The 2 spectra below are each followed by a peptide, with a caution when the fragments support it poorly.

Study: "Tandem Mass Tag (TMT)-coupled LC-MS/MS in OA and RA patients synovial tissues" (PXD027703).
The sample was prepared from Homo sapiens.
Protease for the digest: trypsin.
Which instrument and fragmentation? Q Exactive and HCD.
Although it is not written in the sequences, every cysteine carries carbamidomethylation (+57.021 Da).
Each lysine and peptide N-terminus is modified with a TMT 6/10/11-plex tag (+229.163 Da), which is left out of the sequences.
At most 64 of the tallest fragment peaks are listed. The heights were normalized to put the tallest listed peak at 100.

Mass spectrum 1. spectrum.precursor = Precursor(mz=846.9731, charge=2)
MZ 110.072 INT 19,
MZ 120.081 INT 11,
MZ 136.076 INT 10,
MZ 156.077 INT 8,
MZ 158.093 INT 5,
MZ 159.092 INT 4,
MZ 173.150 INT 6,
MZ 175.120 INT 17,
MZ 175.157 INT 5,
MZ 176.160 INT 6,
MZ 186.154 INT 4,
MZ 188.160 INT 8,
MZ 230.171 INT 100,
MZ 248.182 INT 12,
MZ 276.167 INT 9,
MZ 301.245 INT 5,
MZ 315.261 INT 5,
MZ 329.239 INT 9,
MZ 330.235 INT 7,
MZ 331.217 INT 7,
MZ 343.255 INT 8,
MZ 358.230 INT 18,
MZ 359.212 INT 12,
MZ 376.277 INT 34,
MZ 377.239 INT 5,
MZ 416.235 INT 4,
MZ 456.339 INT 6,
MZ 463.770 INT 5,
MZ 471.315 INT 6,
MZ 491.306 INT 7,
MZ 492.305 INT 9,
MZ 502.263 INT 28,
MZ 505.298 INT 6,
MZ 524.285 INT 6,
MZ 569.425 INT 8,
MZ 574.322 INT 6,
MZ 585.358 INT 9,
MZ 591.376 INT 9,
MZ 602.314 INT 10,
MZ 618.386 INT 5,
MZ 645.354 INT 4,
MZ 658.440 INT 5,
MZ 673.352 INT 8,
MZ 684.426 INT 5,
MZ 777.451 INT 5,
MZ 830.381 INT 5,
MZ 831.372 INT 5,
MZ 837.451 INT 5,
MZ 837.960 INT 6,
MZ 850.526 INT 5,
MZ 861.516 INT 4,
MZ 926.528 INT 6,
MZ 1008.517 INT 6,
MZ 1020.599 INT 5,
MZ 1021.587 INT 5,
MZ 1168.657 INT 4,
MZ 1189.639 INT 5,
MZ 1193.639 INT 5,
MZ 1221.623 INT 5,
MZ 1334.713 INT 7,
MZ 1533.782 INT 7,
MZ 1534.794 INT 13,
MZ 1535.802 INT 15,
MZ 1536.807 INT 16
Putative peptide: QINVGNALEYVSR at M+1
Assignment confidence: 0.90
Alternatives: EGWAPATFIDK (confidence 0.05)
Different peptides fit this precursor.
Formula: C71[13C]4H123N20[15N]O23
Calculated mass: 1690.9205 Da
Residues the ladder does not order: G5-N6, L8-E9, Y10-S12
Ions assigned (best match): 175.120 = y1; 524.285 = y4; 837.451 = y7; 1008.517 = y9; 1221.623 = y11; 1334.713 = y12; 358.230 = b1; 471.315 = b2; 585.358 = b3; 684.426 = b4; 926.528 = b7; 1168.657 = b9; 158.093 = y1-NH3; 602.314 = y11-H2O^2; 330.235 = a1; 837.960 = prec-NH3^2; 136.076 = imm. Y; 230.171 = cleaved tag

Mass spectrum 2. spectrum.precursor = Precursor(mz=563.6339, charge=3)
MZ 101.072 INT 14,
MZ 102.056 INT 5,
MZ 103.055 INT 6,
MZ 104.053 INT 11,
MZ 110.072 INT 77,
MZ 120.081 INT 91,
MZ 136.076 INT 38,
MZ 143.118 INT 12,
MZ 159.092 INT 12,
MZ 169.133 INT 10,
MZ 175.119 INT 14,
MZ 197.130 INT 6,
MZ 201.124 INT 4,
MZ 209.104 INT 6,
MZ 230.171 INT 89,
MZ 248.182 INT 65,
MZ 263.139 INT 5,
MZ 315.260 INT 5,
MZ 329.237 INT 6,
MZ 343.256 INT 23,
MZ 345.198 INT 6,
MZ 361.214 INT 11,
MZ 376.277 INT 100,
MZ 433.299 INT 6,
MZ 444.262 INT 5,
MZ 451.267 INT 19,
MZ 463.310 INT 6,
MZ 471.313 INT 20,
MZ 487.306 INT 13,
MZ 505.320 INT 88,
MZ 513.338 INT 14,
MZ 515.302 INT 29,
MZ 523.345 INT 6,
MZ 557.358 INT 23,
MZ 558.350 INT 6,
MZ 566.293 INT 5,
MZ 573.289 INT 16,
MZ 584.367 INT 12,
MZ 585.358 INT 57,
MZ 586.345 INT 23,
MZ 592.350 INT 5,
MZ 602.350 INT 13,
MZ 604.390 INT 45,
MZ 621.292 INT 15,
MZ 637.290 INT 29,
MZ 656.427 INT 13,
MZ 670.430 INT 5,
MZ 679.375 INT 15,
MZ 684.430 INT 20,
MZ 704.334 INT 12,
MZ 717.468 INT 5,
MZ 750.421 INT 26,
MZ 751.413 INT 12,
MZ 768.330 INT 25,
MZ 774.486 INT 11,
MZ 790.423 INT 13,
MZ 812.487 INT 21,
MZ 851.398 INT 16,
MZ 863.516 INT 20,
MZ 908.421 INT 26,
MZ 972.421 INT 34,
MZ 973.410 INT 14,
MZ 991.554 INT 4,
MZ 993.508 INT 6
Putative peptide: MM[Oxidation]EMFGLVEK
Assignment confidence: 0.65
Alternatives: MMEM[Oxidation]FGLVEK (confidence 0.25); M[Oxidation]MEMFGLVEK (confidence 0.05)
The peaks do not settle the modification site.
Ions assigned (best match): 376.277 = y1; 505.320 = y2; 604.390 = y3; 717.468 = y4; 361.214 = b1; 637.290 = b3; 768.330 = b4; 972.421 = b6; 487.306 = y2-H2O; 573.289 = b3-CH4SO; 704.334 = b4-CH4SO; 851.398 = b5-CH4SO; 908.421 = b6-CH4SO; 102.056 = imm. E; 104.053 = imm. M; 120.081 = imm. F; 230.171 = cleaved tag